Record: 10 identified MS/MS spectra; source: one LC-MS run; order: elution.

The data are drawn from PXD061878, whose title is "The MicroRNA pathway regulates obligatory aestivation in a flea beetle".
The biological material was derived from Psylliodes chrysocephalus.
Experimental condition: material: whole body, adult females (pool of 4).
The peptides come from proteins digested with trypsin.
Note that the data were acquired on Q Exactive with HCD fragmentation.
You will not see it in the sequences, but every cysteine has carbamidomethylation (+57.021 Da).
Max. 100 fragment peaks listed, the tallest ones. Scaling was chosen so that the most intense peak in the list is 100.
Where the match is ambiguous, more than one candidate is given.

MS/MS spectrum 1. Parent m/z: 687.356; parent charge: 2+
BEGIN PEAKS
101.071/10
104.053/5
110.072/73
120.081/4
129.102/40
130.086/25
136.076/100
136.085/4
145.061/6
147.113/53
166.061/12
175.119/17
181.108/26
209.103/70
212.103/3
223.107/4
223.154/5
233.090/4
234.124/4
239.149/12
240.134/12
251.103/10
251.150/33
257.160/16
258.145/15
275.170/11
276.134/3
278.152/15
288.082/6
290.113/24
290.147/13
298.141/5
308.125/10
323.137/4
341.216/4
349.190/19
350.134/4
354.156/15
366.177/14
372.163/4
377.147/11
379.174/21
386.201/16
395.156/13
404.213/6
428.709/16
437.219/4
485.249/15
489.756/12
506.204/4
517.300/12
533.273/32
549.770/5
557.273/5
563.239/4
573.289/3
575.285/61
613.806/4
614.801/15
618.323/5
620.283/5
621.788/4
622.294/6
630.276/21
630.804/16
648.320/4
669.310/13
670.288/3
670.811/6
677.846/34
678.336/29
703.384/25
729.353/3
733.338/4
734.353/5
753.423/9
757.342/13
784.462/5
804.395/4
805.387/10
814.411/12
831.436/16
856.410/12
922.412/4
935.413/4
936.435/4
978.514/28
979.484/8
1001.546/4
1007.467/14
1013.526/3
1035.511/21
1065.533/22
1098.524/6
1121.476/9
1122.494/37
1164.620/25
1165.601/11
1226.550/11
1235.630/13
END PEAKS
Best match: HAYTFHVIEQK isolated at M+1, probability 99%
Explained intensity: 47%
Assignments: y1 at 147.113, y2 at 275.170, y3 at 404.213, y4 at 517.300, y6 at 753.423, y8 at 1001.546, y10 at 1235.630, y10++ at 618.323, b2 at 209.103, b3 at 372.163, b5 at 620.283, b6 at 757.342, b6++ at 379.174, b7 at 856.410, b7++ at 428.709, b8++ at 485.249, b9 at 1098.524, b9++ at 549.770, b10++ at 613.806, y1-H2O at 129.102, y1-NH3 at 130.086, y2-H2O at 257.160, y2-NH3 at 258.145, y3-H2O at 386.201, b3-H2O at 354.156, a2 at 181.108, prec-H2O++ at 677.846, prec-NH3++ at 678.336, immonium Q at 101.071, immonium H at 110.072, immonium F at 120.081, immonium Y at 136.076

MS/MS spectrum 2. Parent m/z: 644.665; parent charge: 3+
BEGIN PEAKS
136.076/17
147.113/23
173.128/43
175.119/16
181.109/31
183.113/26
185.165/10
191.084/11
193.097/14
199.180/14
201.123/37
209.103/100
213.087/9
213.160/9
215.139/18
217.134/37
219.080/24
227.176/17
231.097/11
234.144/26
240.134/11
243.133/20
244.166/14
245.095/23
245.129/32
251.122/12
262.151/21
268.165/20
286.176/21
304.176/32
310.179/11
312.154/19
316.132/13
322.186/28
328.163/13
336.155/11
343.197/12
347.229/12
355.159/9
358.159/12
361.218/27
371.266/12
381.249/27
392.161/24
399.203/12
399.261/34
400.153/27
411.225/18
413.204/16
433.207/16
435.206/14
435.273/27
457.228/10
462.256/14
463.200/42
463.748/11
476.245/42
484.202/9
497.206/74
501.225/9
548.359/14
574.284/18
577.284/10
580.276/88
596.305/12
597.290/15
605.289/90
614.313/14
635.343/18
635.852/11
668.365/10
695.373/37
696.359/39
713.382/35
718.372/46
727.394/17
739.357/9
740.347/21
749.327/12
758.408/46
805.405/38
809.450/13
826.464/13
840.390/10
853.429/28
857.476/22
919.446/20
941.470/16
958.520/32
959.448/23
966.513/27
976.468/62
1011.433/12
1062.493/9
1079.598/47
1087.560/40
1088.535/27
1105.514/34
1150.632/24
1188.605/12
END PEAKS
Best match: QKDELVIEGNSLEDVSR isolated at M+1, probability 99%
Explained intensity: 28%
Assignments: y1 at 175.119, y2 at 262.151, y3 at 361.218, y4 at 476.245, y5 at 605.289, y6 at 718.372, y7 at 805.405, y8 at 919.446, y9 at 976.468, y10 at 1105.514, b4 at 501.225, b4++ at 251.122, b5 at 614.313, b6 at 713.382, b7 at 826.464, y9-NH3 at 959.448, b2-NH3 at 240.134, b3-NH3 at 355.159, b4-NH3 at 484.202, b5-H2O at 596.305, b5-NH3 at 597.290, b6-H2O at 695.373, b6-NH3 at 696.359, int(DEL) at 358.159, int(DELV) at 457.228

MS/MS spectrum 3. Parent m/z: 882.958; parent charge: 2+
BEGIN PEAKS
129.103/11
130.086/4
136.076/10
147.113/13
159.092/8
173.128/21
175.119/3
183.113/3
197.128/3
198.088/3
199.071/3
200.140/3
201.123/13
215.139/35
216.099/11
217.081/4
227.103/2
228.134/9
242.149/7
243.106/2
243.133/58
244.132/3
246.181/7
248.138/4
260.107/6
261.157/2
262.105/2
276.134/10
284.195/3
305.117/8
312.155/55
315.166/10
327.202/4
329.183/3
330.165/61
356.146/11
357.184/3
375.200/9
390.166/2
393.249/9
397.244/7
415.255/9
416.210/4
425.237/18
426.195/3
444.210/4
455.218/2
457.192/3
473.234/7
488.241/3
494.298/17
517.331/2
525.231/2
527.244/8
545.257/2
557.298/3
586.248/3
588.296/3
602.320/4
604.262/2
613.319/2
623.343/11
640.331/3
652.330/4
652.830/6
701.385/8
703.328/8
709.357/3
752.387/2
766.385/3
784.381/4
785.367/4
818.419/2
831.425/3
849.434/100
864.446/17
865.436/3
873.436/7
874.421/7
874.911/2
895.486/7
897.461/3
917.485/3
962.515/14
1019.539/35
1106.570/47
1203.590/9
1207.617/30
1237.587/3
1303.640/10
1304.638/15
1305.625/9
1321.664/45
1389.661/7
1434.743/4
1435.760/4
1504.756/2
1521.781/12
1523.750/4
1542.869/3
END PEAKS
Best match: IESINTSGLPEETFVK isolated at M+1, probability 99%
Explained intensity: 76%
Assignments: y1 at 147.113, y2 at 246.181, y3 at 393.249, y4 at 494.298, y5 at 623.343, y6 at 752.387, y7 at 849.434, y8 at 962.515, y9 at 1019.539, y10 at 1106.570, y11 at 1207.617, y12 at 1321.664, y13 at 1434.743, y14 at 1521.781, b2 at 243.133, b3 at 330.165, b5 at 557.298, y1-H2O at 129.103, y1-NH3 at 130.086, y7-H2O at 831.425, y12-H2O at 1303.640, y12-NH3 at 1304.638, y12-H2O++ at 652.330, y13-NH3++ at 709.357, y14-NH3 at 1504.756, b3-H2O at 312.155, b4-H2O at 425.237, b6-H2O at 640.331, b8-H2O at 784.381, b8-NH3 at 785.367, b9-H2O at 897.461, a2 at 215.139, int(SI-CO) at 173.128, int(SI-H2O) at 183.113, int(NT-H2O) at 198.088, int(ES-H2O) at 199.071, int(IN-CO) at 200.140, int(SI) at 201.123, int(NT) at 216.099, int(ES) at 217.081, int(PE) at 227.103, int(IN) at 228.134, int(SIN) at 315.166, int(INT) at 329.183, int(PEE) at 356.146, int(SINT) at 416.210, int(ESIN) at 444.210, int(PEET) at 457.192, int(PEETF) at 604.262, int(PEETFV) at 703.328, y12-H2O++ 13C at 652.830

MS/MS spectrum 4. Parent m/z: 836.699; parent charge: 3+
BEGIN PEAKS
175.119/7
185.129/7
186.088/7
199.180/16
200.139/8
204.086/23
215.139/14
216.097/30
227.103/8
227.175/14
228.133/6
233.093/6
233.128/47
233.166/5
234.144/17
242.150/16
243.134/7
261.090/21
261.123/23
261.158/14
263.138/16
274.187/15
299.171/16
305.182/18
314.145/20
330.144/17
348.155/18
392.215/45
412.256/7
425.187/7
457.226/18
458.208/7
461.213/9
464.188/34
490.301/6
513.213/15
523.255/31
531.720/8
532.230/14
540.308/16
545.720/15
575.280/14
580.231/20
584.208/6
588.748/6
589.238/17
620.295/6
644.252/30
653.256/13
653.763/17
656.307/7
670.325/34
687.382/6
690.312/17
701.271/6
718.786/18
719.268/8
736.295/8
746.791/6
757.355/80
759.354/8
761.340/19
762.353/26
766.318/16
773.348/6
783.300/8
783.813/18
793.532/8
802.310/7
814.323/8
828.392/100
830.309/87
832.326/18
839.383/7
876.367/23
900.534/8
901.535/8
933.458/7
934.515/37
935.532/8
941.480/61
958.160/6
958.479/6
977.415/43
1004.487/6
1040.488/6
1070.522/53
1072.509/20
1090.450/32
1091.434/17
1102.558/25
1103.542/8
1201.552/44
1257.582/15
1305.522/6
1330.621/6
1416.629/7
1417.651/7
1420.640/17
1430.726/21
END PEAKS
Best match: VM(+15.99)HEMGEPYSQMELASFMSASK isolated at M+2, probability 95%
Explained intensity: 57%
Assignments: y2 at 234.144, y3 at 305.182, y4 at 392.215, y5 at 523.255, y6 at 670.325, y7 at 757.355, y8 at 828.392, y9 at 941.480, y10 at 1070.522, y11 at 1201.552, y13 at 1416.629, b4 at 513.213, b5 at 644.252, b6 at 701.271, b7 at 830.309, b8++ at 464.188, b9 at 1090.450, b9++ at 545.720, b10++ at 589.238, b11 at 1305.522, b11++ at 653.256, b12++ at 718.786, b13++ at 783.300, y12-H2O++ at 656.307, b7-CH4SO at 766.318, b10-H2O++ at 580.231, int(LA) at 185.129, int(EL-CO) at 215.139, int(SQ) at 216.097, int(EP) at 227.103, int(PY-CO) at 233.128, int(EL) at 243.134, int(EM) at 261.090, int(PY) at 261.123, int(PYS-H2O) at 330.144, int(PYS) at 348.155, int(PYSQME) at 736.295, b11++ 13C at 653.763

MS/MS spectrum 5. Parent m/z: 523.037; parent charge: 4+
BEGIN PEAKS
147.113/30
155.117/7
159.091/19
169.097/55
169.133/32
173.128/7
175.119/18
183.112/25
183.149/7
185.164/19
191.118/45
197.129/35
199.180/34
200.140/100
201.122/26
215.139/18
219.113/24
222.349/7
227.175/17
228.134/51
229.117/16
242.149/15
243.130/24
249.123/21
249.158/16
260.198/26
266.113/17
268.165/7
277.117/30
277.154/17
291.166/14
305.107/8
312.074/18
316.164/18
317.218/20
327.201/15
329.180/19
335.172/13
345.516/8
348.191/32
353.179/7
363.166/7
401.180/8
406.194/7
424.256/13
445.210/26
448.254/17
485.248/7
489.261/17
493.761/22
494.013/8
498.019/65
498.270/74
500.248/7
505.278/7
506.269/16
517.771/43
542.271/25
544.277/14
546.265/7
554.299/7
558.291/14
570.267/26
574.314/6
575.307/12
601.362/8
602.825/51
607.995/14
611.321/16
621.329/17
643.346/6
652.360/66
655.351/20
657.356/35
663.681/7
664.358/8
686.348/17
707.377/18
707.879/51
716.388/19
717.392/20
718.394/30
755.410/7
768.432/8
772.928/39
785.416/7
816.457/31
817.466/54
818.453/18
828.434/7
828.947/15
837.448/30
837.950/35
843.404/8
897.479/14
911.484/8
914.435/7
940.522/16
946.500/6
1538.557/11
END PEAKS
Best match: VPAFELQVGLHELLGHGSGK isolated at M+1, probability 99%
Explained intensity: 45%
Assignments: y1 at 147.113, y3 at 291.166, y4 at 348.191, y5 at 485.248, y5++ at 243.130, y6 at 542.271, y7 at 655.351, y8 at 768.432, y9 at 897.479, y10++ at 517.771, y10+++ at 345.516, y11++ at 574.314, y12++ at 602.825, y13++ at 652.360, y14++ at 716.388, y15++ at 772.928, y16++ at 837.448, y18++ at 946.500, y19+++ at 663.681, y19++++ at 498.019, b2 at 197.129, b3 at 268.165, b5 at 544.277, b6 at 657.356, b7 at 785.416, b13++ at 717.392, y13-H2O++ at 643.346, y14-H2O++ at 707.377, y14-NH3++ at 707.879, y16-H2O++ at 828.434, y16-NH3++ at 828.947, a2 at 169.133, int(PAF) at 316.164, int(PAFE) at 445.210, int(PAFEL) at 558.291, int(PAFELQ) at 686.348, y19++++ 13C at 498.270, y16++ 13C at 837.950

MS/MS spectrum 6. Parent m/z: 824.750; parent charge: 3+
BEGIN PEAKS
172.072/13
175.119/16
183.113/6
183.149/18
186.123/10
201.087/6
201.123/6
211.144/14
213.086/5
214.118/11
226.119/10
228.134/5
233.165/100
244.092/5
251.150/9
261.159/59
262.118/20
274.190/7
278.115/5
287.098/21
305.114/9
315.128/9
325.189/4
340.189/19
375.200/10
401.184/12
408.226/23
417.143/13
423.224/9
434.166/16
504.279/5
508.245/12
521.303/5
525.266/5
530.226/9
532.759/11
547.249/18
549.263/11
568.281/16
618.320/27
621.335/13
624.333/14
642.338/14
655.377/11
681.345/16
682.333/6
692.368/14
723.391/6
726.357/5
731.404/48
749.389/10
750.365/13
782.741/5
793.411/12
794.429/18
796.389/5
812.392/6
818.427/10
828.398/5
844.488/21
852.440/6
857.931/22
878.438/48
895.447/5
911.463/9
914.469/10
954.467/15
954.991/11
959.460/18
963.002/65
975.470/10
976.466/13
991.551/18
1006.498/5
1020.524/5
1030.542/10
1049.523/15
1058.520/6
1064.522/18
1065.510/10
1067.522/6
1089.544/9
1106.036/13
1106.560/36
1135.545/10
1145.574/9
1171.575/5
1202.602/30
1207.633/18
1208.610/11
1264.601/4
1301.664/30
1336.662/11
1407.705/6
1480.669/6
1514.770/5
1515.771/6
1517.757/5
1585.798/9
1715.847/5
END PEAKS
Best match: HLAGEIAGEWAETDFIINTEVR isolated at M+1, probability 99%
Explained intensity: 27%
Assignments: y1 at 175.119, y2 at 274.190, y4 at 504.279, y5 at 618.320, y6 at 731.404, y7 at 844.488, y8 at 991.551, y10 at 1207.633, y11 at 1336.662, y12 at 1407.705, b2 at 251.150, b5 at 508.245, b6 at 621.335, b7 at 692.368, b8 at 749.389, b8++ at 375.200, b9 at 878.438, b10 at 1064.522, b10++ at 532.759, b11 at 1135.545, b11++ at 568.281, b12 at 1264.601, b14 at 1480.669, y9-NH3 at 1089.544, b18-H2O++ at 975.470

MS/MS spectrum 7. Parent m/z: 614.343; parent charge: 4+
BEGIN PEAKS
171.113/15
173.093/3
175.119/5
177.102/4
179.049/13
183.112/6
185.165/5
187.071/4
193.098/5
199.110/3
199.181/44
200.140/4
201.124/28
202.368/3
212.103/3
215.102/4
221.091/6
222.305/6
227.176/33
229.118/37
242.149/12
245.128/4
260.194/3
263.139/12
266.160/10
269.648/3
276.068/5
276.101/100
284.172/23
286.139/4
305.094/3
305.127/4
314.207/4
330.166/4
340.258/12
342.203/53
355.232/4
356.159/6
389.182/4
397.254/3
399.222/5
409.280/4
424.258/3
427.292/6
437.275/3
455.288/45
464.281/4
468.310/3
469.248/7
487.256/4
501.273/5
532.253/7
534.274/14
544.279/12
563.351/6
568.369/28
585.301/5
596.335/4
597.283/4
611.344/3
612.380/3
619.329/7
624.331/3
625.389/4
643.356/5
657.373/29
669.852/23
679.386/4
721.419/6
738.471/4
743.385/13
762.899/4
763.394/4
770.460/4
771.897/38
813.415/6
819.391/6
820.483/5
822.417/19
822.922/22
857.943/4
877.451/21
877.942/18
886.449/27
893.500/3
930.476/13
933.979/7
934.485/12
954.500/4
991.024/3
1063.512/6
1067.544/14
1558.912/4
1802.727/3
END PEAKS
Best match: LDIILLGATGFTGIHCIPYLHK isolated at M+2, probability 99%
Explained intensity: 65%
Assignments: y2 at 284.172, y3 at 397.254, y5 at 657.373, y6 at 770.460, y7 at 930.476, y8 at 1067.544, y8++ at 534.274, y10++ at 619.329, y11++ at 669.852, y12++ at 743.385, y13++ at 771.897, y14++ at 822.417, y15++ at 857.943, y16++ at 886.449, b2 at 229.118, b3 at 342.203, b4 at 455.288, b5 at 568.369, b7 at 738.471, y2-H2O at 266.160, y13-H2O++ at 762.899, y14-H2O++ at 813.415, y16-H2O++ at 877.451, y16-NH3++ at 877.942, y17-H2O++ at 933.979, y17-NH3++ at 934.485, y18-NH3++ at 991.024, b4-H2O at 437.275, a2 at 201.124, a3 at 314.207, a4 at 427.292, int(LG) at 171.113, int(AT) at 173.093, int(II-CO) at 199.181, int(II) at 227.176, int(LGA) at 242.149, int(IIL) at 340.258, int(LLGA) at 355.232, y13-H2O++ 13C at 763.394, y14++ 13C at 822.922

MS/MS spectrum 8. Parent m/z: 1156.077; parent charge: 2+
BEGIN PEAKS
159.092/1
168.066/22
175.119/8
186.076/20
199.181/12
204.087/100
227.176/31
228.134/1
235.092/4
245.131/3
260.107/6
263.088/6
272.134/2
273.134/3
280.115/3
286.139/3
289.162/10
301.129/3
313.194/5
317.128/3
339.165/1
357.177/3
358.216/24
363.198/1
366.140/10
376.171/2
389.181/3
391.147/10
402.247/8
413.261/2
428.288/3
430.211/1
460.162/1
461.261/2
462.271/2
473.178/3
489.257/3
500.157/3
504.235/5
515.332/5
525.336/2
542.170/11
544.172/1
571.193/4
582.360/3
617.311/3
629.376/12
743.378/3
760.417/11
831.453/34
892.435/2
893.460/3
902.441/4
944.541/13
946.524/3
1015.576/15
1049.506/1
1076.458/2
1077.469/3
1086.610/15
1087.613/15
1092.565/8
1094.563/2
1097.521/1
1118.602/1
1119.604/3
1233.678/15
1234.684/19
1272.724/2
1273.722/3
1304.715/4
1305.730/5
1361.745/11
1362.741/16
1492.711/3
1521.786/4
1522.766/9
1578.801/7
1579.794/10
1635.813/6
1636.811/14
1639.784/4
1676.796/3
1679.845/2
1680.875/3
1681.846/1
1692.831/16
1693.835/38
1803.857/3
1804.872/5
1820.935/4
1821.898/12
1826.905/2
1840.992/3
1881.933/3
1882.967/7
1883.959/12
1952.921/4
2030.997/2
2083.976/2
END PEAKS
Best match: IIMMQGGGCGAFAAIAMNLLNR isolated at M+2, probability 98%
Explained intensity: 54%
Assignments: y1 at 175.119, y2 at 289.162, y3 at 402.247, y4 at 515.332, y5 at 629.376, y6 at 760.417, y7 at 831.453, y8 at 944.541, y9 at 1015.576, y10 at 1086.610, y11 at 1233.678, y12 at 1304.715, y13 at 1361.745, y14 at 1521.786, y15 at 1578.801, y16 at 1635.813, y17 at 1692.831, b2 at 227.176, b3 at 358.216, b4 at 489.257, b5 at 617.311, y2-NH3 at 272.134, y18-NH3 at 1803.857, y18-NH3++ at 902.441, a2 at 199.181, a4 at 461.261, int(MQG) at 317.128, int(IMM) at 376.171, int(MMQ) at 391.147, int(IAMN) at 430.211, int(IMMQ) at 504.235, y10 13C at 1087.613, y11 13C at 1234.684, y13 13C at 1362.741, y15 13C at 1579.794, y16 13C at 1636.811, y17 13C at 1693.835, y18-NH3 13C at 1804.872

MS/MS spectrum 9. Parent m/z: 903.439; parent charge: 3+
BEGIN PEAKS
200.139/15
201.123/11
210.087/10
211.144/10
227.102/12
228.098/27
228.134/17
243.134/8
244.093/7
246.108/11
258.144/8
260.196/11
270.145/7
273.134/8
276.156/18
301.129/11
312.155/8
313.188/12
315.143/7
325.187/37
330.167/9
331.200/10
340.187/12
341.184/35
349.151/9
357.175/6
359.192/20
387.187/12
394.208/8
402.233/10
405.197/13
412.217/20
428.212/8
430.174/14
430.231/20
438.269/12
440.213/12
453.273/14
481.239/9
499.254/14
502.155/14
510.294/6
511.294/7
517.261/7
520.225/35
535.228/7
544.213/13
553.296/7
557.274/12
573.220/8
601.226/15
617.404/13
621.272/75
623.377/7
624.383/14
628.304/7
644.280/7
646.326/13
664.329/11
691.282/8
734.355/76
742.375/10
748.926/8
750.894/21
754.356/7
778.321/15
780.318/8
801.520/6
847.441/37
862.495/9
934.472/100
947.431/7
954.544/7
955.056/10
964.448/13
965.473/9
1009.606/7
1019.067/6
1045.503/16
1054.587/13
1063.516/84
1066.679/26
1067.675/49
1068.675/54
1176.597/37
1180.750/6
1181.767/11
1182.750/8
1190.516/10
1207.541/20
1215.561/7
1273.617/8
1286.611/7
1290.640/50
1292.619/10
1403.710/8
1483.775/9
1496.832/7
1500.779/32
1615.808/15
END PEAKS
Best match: ASSLASFNWQDPLNLESLLTDEEK isolated at M+1, probability 99%
Explained intensity: 67%
Assignments: y2 at 276.156, y3 at 405.197, y4 at 520.225, y5 at 621.272, y6 at 734.355, y7 at 847.441, y8 at 934.472, y9 at 1063.516, y10 at 1176.597, y11 at 1290.640, y13 at 1500.779, y13++ at 750.894, y14 at 1615.808, y16++ at 965.473, b3 at 246.108, b4 at 359.192, b5 at 430.231, b6 at 517.261, b7 at 664.329, b9 at 964.448, b11 at 1207.541, y2-H2O at 258.144, y3-H2O at 387.187, y9-H2O at 1045.503, y11-NH3 at 1273.617, y13-NH3++ at 742.375, b3-H2O at 228.098, b4-H2O at 341.184, b5-H2O at 412.217, b6-H2O at 499.254, b9-NH3 at 947.431, b11-NH3 at 1190.516, a4 at 331.200, a5 at 402.233, int(LN-CO) at 200.139, int(SL) at 201.123, int(PL) at 211.144, int(LN) at 228.134, int(LE) at 243.134, int(QD) at 244.093, int(NW-CO) at 273.134, int(NW) at 301.129, int(LES-H2O) at 312.155, int(WQ) at 315.143, int(PLN) at 325.187, int(LES) at 330.167, int(SFN) at 349.151, int(NLE) at 357.175, int(WQD) at 430.174, int(PLNL) at 438.269, int(DPLN) at 440.213, int(SFNW) at 535.228, int(NWQD) at 544.213

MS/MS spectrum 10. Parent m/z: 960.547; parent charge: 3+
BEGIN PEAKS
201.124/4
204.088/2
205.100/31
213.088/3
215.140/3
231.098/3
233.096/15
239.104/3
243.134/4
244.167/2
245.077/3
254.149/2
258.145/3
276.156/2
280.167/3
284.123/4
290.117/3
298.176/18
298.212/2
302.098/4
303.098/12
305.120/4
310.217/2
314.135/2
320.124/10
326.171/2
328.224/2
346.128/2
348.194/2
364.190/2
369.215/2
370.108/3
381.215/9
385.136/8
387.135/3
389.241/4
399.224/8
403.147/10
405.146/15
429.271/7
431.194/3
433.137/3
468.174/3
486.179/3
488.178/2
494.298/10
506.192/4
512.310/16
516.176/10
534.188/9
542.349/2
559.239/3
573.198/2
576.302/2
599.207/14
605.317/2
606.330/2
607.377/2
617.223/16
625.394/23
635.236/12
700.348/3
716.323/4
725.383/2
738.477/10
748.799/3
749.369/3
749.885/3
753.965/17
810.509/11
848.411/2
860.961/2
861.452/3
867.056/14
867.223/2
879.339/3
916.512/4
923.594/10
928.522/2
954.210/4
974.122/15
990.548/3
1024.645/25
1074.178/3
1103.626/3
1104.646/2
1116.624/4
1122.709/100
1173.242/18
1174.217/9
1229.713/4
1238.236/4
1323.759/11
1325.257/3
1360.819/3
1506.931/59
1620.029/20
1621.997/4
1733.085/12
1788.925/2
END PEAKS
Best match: TMGDETPVTTLILPVLIRPILSELEK isolated at M+1, probability 99%
Explained intensity: 73%
Assignments: y2 at 276.156, y3 at 389.241, y5 at 605.317, y13 at 1506.931, y13++ at 753.965, y14 at 1620.029, y14++ at 810.509, y15 at 1733.085, y15++ at 867.056, y16++ at 923.594, y17++ at 974.122, y18++ at 1024.645, y19++ at 1074.178, y20++ at 1122.709, y21++ at 1173.242, y24++ at 1323.759, b2 at 233.096, b3 at 290.117, b4 at 405.146, b5 at 534.188, b6 at 635.236, y2-H2O at 258.145, b4-H2O at 387.135, b5-H2O at 516.176, b6-H2O at 617.223, a2 at 205.100, a5 at 506.192, prec-H2O+++ at 954.210, int(VT) at 201.124, int(ET-H2O) at 213.088, int(TL) at 215.140, int(ET) at 231.098, int(EL) at 243.134, int(DE) at 245.077, int(TPV-H2O) at 280.167, int(TPV) at 298.176, int(GDE) at 302.098, int(TLI) at 328.224, int(DET) at 346.128, int(TPVT) at 399.224, int(GDET) at 403.147, int(TTLI) at 429.271, int(MGDE) at 433.137, int(PVTTL) at 512.310, int(PVTTLI) at 625.394